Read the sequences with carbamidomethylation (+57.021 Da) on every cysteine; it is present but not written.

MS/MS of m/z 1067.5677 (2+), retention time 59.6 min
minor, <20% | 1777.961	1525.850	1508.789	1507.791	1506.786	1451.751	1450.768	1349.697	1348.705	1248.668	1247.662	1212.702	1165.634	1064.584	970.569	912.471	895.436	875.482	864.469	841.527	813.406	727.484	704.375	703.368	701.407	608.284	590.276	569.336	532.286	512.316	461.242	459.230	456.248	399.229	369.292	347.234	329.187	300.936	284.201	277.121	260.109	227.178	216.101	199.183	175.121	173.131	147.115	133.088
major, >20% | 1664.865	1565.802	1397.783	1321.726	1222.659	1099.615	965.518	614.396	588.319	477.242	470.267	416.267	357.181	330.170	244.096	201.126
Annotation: 175.121 = y1 | 416.267 = y4 | 588.319 = y6 | 701.407 = y7 | 864.469 = y8 | 965.518 = y9 | 1064.584 = y10 | 1165.634 = y11 | 1222.659 = y12 | 1321.726 = y13 | 1450.768 = y14 | 1565.802 = y15 | 1664.865 = y16 | 1777.961 = y17 | 244.096 = b2 | 357.181 = b3 | 470.267 = b4 | 569.336 = b5 | 813.406 = b7 | 912.471 = b8 | 216.101 = a2 | 329.187 = a3 | 173.131 = internal TV-CO | 199.183 = internal LI-CO | 201.126 = internal TV | 227.178 = internal LI
Sequences that fit: {"NELIVDEVGTVTYIGDGIAR": "99%"}
Modified residues: none; Monoisotopic mass: 2133.0954 Da; Bond coverage: 15 of 19; From protein: ATP synthase subunit alpha (atpA, A0A2R7ZYM2); Position in protein: 21-40; Residues whose order the peaks leave open: N1-E2, G15-D16, G17-A19

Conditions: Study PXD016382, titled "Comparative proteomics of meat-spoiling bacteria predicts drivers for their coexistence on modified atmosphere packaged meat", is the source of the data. Recorded for this sample: material: bacterial cells; medium: meat simulation medium; time: exponential growth phase. The digesting enzyme was trypsin. Acquisition details: instrument Q Exactive HF-X, fragmentation HCD.